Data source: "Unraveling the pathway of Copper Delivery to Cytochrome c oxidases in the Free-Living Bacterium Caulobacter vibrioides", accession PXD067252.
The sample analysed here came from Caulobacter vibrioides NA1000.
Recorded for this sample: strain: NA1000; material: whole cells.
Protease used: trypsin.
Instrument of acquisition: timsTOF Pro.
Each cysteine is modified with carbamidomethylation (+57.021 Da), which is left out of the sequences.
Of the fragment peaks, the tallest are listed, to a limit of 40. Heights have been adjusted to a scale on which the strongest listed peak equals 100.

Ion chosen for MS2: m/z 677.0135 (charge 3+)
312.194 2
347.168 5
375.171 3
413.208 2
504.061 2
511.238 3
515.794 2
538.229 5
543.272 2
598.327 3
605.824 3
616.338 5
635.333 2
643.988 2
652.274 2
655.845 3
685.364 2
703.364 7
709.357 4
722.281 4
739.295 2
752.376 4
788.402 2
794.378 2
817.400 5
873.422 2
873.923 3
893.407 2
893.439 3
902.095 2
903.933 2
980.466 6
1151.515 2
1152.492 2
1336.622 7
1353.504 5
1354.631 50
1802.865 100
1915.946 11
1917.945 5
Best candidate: LIGGNASEQEITEAGLDRR - very likely, 90%
Mods: none
Elemental formula: C83H141N27O32
Backbone bonds with an ion: 4 of 18
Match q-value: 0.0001
Protein: Type II secretion system protein E (pulE, A0A0H3C4M2)
Residues: 441-459
Organism: Caulobacter vibrioides
Measured neutral mass: 2028.019 Da
Peaks accounted for: 752.376 (y13^2); 873.422 (y16^2 +GNA); 1802.865 (y17 +G); 1915.946 (y18 +I); 635.333 (y11-H2O^2); 873.923 (y16^2 iso1)